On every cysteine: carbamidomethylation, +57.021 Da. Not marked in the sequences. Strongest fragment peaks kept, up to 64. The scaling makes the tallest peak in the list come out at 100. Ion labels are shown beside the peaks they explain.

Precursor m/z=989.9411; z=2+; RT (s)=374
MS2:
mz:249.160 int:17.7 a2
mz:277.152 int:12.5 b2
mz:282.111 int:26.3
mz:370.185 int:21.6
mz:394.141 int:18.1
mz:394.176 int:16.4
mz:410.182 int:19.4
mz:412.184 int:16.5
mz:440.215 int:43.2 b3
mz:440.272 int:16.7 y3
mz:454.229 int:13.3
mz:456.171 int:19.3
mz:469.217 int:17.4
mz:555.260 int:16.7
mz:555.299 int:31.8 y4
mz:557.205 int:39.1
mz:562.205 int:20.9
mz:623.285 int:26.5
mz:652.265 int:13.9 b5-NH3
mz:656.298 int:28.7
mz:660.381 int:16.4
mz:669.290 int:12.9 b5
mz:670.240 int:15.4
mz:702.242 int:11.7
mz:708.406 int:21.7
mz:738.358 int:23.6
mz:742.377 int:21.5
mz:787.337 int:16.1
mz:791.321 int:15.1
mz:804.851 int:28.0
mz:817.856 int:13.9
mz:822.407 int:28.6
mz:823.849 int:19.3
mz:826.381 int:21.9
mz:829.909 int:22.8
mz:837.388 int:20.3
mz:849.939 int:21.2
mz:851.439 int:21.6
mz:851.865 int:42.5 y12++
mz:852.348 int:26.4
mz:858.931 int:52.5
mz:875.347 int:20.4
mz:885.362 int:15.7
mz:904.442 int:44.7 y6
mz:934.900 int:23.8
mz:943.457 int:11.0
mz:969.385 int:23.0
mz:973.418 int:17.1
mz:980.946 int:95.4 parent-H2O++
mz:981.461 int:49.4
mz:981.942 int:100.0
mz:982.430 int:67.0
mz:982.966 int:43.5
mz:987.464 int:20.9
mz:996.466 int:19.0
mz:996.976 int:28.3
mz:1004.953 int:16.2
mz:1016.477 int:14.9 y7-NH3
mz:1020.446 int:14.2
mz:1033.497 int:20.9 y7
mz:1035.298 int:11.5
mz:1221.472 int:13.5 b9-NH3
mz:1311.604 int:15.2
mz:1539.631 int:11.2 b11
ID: LYYNDYNEYWDHKR 99%
Formula: C92H119N23O27
Monoisotopic mass: 1977.8646 Da
Precursor mass error: +1.6 ppm
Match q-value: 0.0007
Taxon: Acetivibrio thermocellus
Order not shown by the fragments: L1-Y2, N4-D5, Y6-N7, Y9-W10, H12-R14

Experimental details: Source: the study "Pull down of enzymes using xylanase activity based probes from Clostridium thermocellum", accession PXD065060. Sample species: Acetivibrio thermocellus DSM 2360. Experimental condition: strain: DSM 2360; material: secretome; medium: MTC medium with cellobiose. The proteins were cleaved with trypsin. What were the spectra measured on? timsTOF HT.